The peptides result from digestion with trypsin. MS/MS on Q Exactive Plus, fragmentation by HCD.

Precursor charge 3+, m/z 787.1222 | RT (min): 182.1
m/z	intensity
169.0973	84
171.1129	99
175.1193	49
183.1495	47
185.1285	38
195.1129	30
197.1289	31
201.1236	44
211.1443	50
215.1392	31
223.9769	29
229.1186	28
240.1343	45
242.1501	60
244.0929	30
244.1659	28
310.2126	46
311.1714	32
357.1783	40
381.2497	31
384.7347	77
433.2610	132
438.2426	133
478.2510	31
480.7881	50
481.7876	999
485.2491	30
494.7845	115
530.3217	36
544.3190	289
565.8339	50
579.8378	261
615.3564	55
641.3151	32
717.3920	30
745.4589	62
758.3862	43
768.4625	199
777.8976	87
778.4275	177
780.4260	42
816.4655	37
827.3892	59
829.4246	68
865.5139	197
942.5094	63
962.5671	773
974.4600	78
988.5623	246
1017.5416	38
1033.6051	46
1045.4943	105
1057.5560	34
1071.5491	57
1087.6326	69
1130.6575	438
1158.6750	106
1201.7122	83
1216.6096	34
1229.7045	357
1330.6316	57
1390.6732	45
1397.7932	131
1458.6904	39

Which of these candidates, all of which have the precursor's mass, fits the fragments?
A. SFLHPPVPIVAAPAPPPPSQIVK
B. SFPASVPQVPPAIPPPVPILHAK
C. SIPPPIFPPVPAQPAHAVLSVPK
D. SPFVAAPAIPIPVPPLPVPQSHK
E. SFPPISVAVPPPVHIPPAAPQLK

A, i.e. SFLHPPVPIVAAPAPPPPSQIVK. Matched fragment ions of the b and y series: 22 for A, 0 for B, 2 for C, 0 for D and 0 for E.

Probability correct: 99%
Matched peaks:
- int AP, 169.0973
- int PI-28, 183.1495
- int PP, 195.1129
- int PV, 197.1289
- int PI, 211.1443
- int AAP, 240.1343
- y4^2, 244.1659
- int VPI, 310.2126
- int AAPA, 311.1714
- int PIVA, 381.2497
- y7^2, 384.7347
- y8^2, 433.2610
- b8^2, 438.2426
- y9^2, 481.7876
- b4, 485.2491
- b9^2, 494.7845
- b10^2, 544.3190
- y11^2, 565.8339
- b11^2, 579.8378
- b12^2, 615.3564
- y7, 768.4625
- b7, 778.4275
- y8, 865.5139
- y9, 962.5671
- b9, 988.5623
- y10, 1033.6051
- b10, 1087.6326
- y11, 1130.6575
- b11, 1158.6750
- a12, 1201.7122
- b12, 1229.7045
- b14, 1397.7932
Probably co-isolated: IGADGLAFWYTTEK, charge 2, m/z 786.39; its peaks: b2 171.1129, b3 242.1501, b4 357.1783, y4 478.2510, y5 641.3151, y6 827.3892, y7 974.4600, y8 1045.4943, y11 1330.6316, y13 1458.6904